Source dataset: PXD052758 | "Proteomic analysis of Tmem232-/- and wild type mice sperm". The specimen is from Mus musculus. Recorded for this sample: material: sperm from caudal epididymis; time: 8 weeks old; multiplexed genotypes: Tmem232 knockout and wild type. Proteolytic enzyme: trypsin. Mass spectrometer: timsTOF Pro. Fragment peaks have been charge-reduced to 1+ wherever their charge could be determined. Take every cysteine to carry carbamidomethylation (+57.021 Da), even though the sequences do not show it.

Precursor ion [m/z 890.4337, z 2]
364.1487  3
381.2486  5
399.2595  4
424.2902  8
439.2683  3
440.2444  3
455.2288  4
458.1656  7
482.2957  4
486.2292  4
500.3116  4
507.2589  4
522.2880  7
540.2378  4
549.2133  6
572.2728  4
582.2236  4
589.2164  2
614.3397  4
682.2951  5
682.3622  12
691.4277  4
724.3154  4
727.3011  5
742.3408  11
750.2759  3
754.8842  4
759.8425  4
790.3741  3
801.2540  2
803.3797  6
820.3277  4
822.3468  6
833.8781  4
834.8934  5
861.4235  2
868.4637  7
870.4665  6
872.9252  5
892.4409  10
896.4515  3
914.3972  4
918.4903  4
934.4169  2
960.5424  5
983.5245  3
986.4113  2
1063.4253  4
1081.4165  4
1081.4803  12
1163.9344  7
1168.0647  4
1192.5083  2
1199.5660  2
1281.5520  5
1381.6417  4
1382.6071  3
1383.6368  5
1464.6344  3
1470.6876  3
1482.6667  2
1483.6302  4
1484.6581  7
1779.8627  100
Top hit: LALTTAEFLAYQCEK with a sodium ion in place of a proton (+21.982 Da); the site is not settled
Probability: 40%
Measured neutral mass: 1778.853 Da
Labelled peaks:
381.2486 → b4-H2O
399.2595 → b4
458.1656 → y3
482.2957 → b5-H2O
500.3116 → b5
682.2951 → y11-H2O++
820.3277 → y6
833.8781 → y14++
960.5424 → b9
1192.5083 → y9-NH3
1464.6344 → y12-H2O
1482.6667 → y12
1779.8627 → precursor